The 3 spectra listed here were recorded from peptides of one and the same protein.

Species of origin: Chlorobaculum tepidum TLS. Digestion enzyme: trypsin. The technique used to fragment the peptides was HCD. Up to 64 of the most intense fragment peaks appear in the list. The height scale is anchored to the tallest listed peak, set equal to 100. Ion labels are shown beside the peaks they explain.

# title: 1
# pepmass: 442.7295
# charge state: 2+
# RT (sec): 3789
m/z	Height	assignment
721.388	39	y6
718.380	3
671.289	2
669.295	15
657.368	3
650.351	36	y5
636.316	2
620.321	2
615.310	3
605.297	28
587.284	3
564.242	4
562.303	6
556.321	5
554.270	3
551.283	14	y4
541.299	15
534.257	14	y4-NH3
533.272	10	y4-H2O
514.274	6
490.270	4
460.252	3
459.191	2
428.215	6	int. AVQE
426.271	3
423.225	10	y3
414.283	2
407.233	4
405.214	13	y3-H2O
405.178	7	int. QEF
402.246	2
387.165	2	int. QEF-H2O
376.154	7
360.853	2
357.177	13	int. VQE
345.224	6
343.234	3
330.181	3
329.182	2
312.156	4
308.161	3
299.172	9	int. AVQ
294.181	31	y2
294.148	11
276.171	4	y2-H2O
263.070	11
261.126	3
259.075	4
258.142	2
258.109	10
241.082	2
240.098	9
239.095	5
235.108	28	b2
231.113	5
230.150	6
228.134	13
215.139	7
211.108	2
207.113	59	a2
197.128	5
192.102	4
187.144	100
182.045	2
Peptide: YAVQEFK 99%

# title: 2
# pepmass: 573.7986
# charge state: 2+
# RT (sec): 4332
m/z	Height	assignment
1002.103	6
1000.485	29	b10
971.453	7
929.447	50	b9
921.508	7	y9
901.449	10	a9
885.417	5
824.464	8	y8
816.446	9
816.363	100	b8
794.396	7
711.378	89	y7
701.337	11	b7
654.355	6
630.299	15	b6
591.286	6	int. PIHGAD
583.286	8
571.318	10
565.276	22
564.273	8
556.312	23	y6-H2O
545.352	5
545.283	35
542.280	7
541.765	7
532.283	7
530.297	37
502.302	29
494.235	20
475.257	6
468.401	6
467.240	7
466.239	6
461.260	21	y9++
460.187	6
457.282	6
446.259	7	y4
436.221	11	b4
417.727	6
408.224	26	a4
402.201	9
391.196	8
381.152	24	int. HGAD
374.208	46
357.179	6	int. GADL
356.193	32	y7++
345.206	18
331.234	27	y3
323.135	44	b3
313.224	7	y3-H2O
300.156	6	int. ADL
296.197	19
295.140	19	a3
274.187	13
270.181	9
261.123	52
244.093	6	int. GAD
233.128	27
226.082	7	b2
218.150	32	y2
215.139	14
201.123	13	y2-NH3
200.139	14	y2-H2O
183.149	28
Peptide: (-17.03)-QNPIHGADLAK 98%

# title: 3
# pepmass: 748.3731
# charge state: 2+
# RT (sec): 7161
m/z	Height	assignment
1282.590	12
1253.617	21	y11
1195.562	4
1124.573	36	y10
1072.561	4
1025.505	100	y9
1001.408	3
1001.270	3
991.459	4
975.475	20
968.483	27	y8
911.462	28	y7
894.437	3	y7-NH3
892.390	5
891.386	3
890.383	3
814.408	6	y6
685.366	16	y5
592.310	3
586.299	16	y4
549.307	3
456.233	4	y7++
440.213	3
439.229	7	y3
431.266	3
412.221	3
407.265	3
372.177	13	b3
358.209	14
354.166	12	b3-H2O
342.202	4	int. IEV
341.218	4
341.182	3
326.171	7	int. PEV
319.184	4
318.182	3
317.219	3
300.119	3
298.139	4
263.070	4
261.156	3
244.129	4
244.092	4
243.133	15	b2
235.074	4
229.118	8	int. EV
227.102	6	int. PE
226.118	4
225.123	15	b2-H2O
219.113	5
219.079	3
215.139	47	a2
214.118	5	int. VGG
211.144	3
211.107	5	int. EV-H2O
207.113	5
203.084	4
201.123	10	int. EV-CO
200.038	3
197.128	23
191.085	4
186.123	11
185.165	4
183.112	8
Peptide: EIEVGGPEVFTYR 99%

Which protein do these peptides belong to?
NAD(P)-binding domain-containing protein (CT0483, Q8KF49).

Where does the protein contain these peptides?
YAVQEFK (16-22), QNPIHGADLAK (183-193), EIEVGGPEVFTYR (205-217).

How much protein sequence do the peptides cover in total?
Coverage: 31 of 292 residues, 11%.